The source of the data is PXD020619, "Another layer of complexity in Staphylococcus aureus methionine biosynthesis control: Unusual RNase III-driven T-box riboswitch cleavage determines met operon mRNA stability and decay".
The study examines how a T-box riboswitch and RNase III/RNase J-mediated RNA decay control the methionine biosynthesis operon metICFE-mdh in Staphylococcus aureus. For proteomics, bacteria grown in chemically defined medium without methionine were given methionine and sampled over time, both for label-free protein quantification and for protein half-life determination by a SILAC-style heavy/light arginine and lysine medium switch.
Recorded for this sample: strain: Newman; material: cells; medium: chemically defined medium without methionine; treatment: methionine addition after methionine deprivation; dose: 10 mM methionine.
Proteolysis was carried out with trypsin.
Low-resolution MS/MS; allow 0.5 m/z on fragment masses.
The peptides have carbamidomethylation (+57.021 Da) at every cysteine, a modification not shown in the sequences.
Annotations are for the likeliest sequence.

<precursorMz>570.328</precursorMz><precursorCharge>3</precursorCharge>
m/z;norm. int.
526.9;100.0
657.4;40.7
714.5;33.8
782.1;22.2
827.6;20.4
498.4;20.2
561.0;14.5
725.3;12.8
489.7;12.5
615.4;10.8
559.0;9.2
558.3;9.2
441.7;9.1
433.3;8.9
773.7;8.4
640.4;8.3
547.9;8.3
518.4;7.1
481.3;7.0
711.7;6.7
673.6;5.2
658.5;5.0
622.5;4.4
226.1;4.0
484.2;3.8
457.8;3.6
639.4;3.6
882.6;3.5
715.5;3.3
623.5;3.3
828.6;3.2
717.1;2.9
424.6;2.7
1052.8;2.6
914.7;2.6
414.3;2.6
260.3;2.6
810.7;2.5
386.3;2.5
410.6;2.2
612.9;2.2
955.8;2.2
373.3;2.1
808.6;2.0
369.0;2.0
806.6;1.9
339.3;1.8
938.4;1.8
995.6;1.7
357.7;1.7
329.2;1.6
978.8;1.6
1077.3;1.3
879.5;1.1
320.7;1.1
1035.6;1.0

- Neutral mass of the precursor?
  1707.962 Da = 3 × (m/z − 1.00728).

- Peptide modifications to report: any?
  Nope.

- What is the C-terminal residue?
  That is lysine (K).

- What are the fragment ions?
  [(260.3, "y_2"), (373.3, "y_3"), (615.4, "y_5"), (714.5, "y_6"), (827.6, "y_7"), (414.3, "y_7²⁺"), (955.8, "y_8"), (1052.8, "y_9"), (526.9, "y_9²⁺"), (657.4, "b_7"), (882.6, "b_9"), (441.7, "b_9²⁺"), (995.6, "b_10"), (498.4, "b_10²⁺"), (547.9, "b_11²⁺"), (725.3, "b_14²⁺"), (782.1, "b_15²⁺"), (639.4, "b_7-H2O"), (640.4, "b_7-NH3"), (489.7, "b_10-H2O²⁺ or b_10-NH3²⁺"), (658.5, "b_7 iso1"), (715.5, "y_6 iso1"), (828.6, "y_7 iso1")]

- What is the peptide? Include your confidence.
  #1 ASKGQANPQLVNQLLK (99%)